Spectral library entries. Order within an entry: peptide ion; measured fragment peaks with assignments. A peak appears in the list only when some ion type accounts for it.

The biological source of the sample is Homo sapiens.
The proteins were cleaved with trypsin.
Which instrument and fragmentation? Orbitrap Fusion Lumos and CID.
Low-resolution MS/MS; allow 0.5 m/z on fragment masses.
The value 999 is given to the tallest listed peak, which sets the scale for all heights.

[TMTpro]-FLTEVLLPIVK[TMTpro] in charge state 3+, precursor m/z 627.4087
380.82 559 y4 2+
437.38 34 y5 2+
447.89 57 b5 2+
451.32 300 y1
504.36 494 b6 2+
550.27 166 y2
560.94 999 b7 2+
609.32 254 b8 2+
663.52 34 y3
665.96 85 b9 2+
760.50 563 y4
761.58 63 y4 iso1
1007.54 57 b6
1120.76 298 b7
Confidence: confident, 99%

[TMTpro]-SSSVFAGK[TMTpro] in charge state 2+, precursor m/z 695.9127
451.30 87 y1 or a2
479.26 40 b2
508.39 282 y2
538.37 32 a3
566.32 75 b3
579.39 146 y3
580.25 26 y3 iso1
647.27 64 b4-H2O
665.44 243 b4
686.90 999 precursor-H2O 2+
726.39 273 y4
727.28 32 y4 iso1
812.38 176 b5
883.45 244 b6
912.53 101 y6
940.49 54 b7
999.53 132 y7
Confidence: confident, 99%

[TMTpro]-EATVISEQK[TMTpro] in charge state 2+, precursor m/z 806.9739
434.39 309 b1
451.40 475 y1
505.30 144 b2
561.47 58 y2-H2O
562.40 108 y2-NH3
579.48 328 y2
606.42 271 b3
677.49 81 a4
687.42 146 b4-H2O
691.39 57 y3-NH3
705.46 497 b4
708.61 141 y3
790.56 63 a5
795.47 582 y4
796.46 90 y4 iso1
798.32 999 precursor-H2O 2+
905.50 124 b6
908.55 500 y5
1007.58 205 y6
1034.62 231 b7
1035.62 64 b7 iso1
1108.73 207 y7
1109.72 51 y7 iso1
1162.61 201 b8
1179.76 284 y8
1180.64 99 y8 iso1
Confidence: confident, 99%

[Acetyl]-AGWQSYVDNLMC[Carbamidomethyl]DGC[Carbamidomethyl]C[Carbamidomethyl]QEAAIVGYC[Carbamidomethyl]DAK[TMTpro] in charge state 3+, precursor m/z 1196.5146
451.38 125 y1
485.32 62 b4
522.45 109 y2
558.87 121 y7 2+
615.57 62 y8 2+
637.41 75 y3
717.34 229 b6-H2O
718.43 80 b6-H2O iso1
735.35 74 b6
797.32 230 y4
798.24 94 y4 iso1
834.41 157 b7
960.51 233 y5
961.60 72 y5 iso1
1017.47 999 y6
1018.52 637 y6 iso1
1061.38 225 y16 2+
1116.59 333 y7
1117.74 241 y7 iso1
1171.15 66 b20-H2O 2+
1176.56 409 b10
1180.20 244 b20 2+
1227.69 63 b21-H2O 2+
1236.77 124 b21 2+
1286.49 161 b22 2+
1307.58 158 b11
1377.92 329 y21 2+
1427.61 138 y22 2+
1552.53 112 y24 2+
Confidence: confident, 99%

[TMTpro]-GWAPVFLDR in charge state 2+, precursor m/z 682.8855
362.27 153 b1
520.26 144 a2
548.30 286 b2
619.32 751 b3
649.51 322 y5
673.85 946 precursor-H2O 2+
716.45 150 b4
746.33 370 y6
747.38 112 y6 iso1
815.53 445 b5
817.43 326 y7
962.60 235 b6
1003.61 211 y8
1075.63 139 b7
1190.62 999 b8
Confidence: confident, 99%